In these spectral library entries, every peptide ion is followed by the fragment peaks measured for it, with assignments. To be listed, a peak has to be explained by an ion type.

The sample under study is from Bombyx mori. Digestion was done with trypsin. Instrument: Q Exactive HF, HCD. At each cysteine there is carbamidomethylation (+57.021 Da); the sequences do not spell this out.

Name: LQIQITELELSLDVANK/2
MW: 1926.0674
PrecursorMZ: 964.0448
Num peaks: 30
129.103 13 y1-H2O
147.113 8 y1
214.156 8 a2
225.124 16 b2-NH3
242.151 100 b2
261.157 10 y2
332.194 17 y3
355.235 24 b3
370.210 6 int(QIQ)
431.263 10 y4
483.294 16 b4
546.290 13 y5
596.379 12 b5
659.375 10 y6
746.406 22 y7
826.472 6 b7
843.477 5 y15++
859.492 16 y8
939.556 5 b8
955.537 6 precursor-NH3++
988.535 19 y9
1068.600 6 b9
1101.620 18 y10
1181.683 6 b10
1230.662 14 y11
1331.710 49 y12
1444.794 21 y13
1555.830 5 y14-NH3
1572.853 15 y14
1685.938 12 y15
Assignment confidence: 0.99

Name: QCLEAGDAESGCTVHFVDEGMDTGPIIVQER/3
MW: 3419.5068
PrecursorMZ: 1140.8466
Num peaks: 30
120.081 28 F immonium
129.066 44 int(AG)
175.120 58 y1
243.135 50 int(LE)
271.087 26 b2-H2O
272.071 93 b2-NH3
289.098 87 b2
385.155 78 b3-NH3
402.182 36 b3
432.222 38 y3
513.215 27 b4-H2O
514.198 48 b4-NH3
531.290 53 y4
644.376 33 y5
854.514 39 y7
911.535 55 y8
971.976 31 y17++
1012.584 89 y9
1127.613 40 y10
1134.845 100 precursor-H2O+++
1224.076 37 y22++
1315.674 49 y12
1324.116 38 y24++
1410.143 64 y26++
1444.719 42 y13
1445.672 65 y27++
1510.180 28 y28++
1559.743 54 y14
1658.812 38 y15
1805.880 31 y16
Assignment confidence: 0.99